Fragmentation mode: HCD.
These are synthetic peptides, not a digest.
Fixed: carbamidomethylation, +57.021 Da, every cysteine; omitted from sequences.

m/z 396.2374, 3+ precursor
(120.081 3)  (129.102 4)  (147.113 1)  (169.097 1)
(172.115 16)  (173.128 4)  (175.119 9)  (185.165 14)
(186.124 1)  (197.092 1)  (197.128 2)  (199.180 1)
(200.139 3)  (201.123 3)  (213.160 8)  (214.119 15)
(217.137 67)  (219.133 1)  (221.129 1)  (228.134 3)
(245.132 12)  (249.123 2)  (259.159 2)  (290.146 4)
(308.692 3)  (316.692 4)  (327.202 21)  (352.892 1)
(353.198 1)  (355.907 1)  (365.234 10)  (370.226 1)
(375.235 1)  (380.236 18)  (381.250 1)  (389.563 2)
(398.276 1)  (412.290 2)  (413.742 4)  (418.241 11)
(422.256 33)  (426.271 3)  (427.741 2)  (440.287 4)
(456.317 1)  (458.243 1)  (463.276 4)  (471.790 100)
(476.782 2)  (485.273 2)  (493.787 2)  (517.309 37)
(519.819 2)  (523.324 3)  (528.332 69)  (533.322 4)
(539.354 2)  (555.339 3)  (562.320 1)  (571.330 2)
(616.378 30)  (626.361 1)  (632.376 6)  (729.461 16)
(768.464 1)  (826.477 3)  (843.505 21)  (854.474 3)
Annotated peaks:
175.119 → y1
290.146 → y2
418.241 → y3
517.309 → y4
259.159 → y4(2+)
616.378 → y5
308.692 → y5(2+)
729.461 → y6
365.234 → y6(2+)
843.505 → y7
422.256 → y7(2+)
471.790 → y8(2+)
528.332 → y9(2+)
245.132 → b2
458.243 → b4
571.330 → b5
826.477 → y7-NH3
413.742 → y7-NH3(2+)
463.276 → y8-NH3(2+)
519.819 → y9-NH3(2+)
217.137 → a2
185.165 → int. LV-CO
186.124 → int. VN-CO
200.139 → int. NL-CO
213.160 → int. LV
214.119 → int. VN
228.134 → int. NL
327.202 → int. LVN
426.271 → int. VNLV
440.287 → int. LVNL
Best candidate: MLVNLVVKDR
Confidence: very high
Modified residues: none; Chemical formula: C52H95N15O14S; Calculated mass: 1185.6904 Da; Intensity explained: 82%; Cleavages seen: 9 of 9; Observed mass: 1185.690 Da